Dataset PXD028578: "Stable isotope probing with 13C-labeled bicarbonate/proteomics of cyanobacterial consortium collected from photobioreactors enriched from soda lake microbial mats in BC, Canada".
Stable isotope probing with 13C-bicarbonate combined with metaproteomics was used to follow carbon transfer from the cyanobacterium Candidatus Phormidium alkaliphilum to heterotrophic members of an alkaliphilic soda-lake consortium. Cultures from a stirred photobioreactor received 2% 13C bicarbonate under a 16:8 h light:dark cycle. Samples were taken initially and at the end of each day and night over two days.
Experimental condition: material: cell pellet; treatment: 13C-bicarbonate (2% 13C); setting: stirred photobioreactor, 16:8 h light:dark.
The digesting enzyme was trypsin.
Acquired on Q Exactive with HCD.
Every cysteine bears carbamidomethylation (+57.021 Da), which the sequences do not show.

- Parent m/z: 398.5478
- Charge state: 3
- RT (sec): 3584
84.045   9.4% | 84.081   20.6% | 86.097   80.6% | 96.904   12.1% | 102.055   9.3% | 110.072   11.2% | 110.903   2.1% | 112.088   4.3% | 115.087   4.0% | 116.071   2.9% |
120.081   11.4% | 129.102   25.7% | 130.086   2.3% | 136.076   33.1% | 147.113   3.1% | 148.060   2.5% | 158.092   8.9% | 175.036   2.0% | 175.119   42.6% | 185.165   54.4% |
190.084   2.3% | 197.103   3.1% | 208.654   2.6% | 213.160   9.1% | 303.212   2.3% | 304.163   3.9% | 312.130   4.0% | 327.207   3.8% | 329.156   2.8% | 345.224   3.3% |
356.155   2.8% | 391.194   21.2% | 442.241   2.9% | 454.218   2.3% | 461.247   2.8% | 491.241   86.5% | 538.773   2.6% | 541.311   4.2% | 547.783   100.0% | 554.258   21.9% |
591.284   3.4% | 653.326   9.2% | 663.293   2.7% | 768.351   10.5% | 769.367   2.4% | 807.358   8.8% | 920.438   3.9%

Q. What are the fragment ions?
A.
84.045	imm E-H2O
86.097	imm L/I
102.055	imm E
112.088	imm R-NH3
136.076	imm Y
158.092	y_1-NH3
175.119	y_1
185.165	a_2
213.160	b_2
304.163	y_2
329.156	int(GRD)
391.194	y_3
442.241	int(LGRD)
454.218	y_7-NH3 2+
491.241	y_8 2+
538.773	y_9-H2O 2+
541.311	b_5
547.783	y_9 2+
554.258	y_4
653.326	y_5
768.351	y_6

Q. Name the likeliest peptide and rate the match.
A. VLGRDVYSER [0.99]

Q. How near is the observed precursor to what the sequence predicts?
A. Error in ppm: +1.3 (calculated m/z 398.5473).

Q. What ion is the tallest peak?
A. Identity of m/z 547.783: y_9 2+ - the last 9 residues (LGRDVYSER), charge 2+.

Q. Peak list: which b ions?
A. b2 and b5.

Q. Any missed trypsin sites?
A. The missed-cleavage count is 1, with no cut after R4.